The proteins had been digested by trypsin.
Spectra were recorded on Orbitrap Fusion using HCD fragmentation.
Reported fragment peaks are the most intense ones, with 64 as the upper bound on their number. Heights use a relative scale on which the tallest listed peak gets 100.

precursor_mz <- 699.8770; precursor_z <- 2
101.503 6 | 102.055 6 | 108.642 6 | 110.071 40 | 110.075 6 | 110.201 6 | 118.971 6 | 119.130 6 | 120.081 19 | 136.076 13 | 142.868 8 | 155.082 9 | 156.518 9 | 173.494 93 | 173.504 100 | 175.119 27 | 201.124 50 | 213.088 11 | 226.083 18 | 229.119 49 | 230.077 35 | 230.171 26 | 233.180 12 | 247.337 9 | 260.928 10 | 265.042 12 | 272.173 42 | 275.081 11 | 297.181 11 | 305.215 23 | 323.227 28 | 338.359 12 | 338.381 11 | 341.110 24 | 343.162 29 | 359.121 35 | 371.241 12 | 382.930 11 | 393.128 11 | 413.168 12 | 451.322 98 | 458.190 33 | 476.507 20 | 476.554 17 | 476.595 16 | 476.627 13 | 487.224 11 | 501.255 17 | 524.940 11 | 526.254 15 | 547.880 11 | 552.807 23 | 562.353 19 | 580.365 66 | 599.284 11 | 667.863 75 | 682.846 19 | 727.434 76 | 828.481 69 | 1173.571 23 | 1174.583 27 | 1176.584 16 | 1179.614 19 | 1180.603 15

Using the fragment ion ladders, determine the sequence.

The precursor sits at m/z 699.8770 with charge 2+, so the neutral mass is 1397.739 Da.

y series, read from the C-terminus, starting from water plus a proton (19.018):
y1 451.322: +432.304 = K(+304.21)
y2 580.365: +129.043 = E
y3 727.434: +147.069 = F
y4 828.481: +101.047 = T
From the final y ion to the whole peptide (MH+): 570.27 = an open gap

The b ions, taken from the N-terminus, build up from a proton (1.007):
b2 229.119: +228.112 = a gap (could be D + L/I, or E + V, or M + P, in either order)
b3 343.162: +114.043 = N
b4 458.190: +115.028 = D

The complement of y 828.481 lies 113.08 from b 458.190: L/I

What the steps support is [228.112]NDLTFEK[+304.2071]; they leave the rest open. L is written for L/I.

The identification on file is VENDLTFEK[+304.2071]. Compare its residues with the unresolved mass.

The gap of 228.112 is VE, calculated 228.111.
Peptide mass: 1397.736 Da (calculated).

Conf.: near certain, 99%
Fragment ions: 102.055 = imm E | 120.081 = imm F | 201.124 = a2 | 229.119 = b2 | 305.215 = whole tag | 341.110 = int END-H2O | 343.162 = b3 | 359.121 = int END | 451.322 = y1 | 458.190 = b4 | 562.353 = y2-H2O | 580.365 = y2 | 727.434 = y3 | 828.481 = y4